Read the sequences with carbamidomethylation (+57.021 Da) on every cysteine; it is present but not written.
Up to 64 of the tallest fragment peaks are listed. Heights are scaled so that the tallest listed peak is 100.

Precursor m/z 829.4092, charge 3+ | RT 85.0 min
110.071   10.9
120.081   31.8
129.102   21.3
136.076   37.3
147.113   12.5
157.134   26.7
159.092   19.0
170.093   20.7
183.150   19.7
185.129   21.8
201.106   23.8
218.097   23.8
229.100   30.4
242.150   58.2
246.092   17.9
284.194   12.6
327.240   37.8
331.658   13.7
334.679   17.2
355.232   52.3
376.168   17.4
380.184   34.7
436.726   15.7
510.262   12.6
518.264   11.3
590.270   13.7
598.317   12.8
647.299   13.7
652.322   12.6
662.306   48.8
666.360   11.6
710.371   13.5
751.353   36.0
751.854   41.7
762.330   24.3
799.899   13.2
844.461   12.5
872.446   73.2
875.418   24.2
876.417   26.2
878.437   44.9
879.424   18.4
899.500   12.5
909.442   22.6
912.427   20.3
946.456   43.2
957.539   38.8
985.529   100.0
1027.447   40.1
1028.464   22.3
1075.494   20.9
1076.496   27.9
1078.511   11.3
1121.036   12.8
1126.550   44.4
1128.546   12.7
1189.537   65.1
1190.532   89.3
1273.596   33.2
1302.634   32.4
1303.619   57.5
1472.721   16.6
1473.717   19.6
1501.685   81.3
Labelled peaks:
985.529 b8
1501.685 y13
872.446 b7
662.306 b5
751.854 y13++ isotope
957.539 a8
751.353 y13++
380.184 b6++
1273.596 y11
120.081 immonium F
129.102 y1-H2O
912.427 y8
376.168 int PMF
436.726 b7++
331.658 b5++
710.371 y6
147.113 y1
Leading candidate: RFPTCPLIPMFVDSDTVSEFK, high, 99%
Monoisotopic mass: 2485.2022 Da
Precursor error: +1.5 ppm
Share of listed intensity explained: 34%
Bond coverage: 8 of 20
From protein: SEC14-like protein 1 (Sec14l1, A8Y5H7)
Position in protein: 26-46
Taxon: Mus musculus
Residues whose order the peaks leave open: R1-C5, P9-M10, F11-D13, S14-D15, T16-F20

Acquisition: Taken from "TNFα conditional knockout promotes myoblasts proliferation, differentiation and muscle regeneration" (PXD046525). The sample originates from Mus musculus. Nuclear/cytoplasmic protein kit extraction, sonication, acetone precipitation, trypsin digestion, DTT/IAA; nanoLC (EASY-nLC 1200, 25 cm C18, 90 min gradient) on Orbitrap Exploris 480 with FAIMS (-45/-65 V), DDA top-25 HCD. Experimental condition: material: primary myoblasts; genotype: floxed control (Tnf flox); time: 2 days differentiation; extract: cytoplasmic protein fraction. The protease used was trypsin. Instrument = Orbitrap Exploris 480; fragmentation = HCD.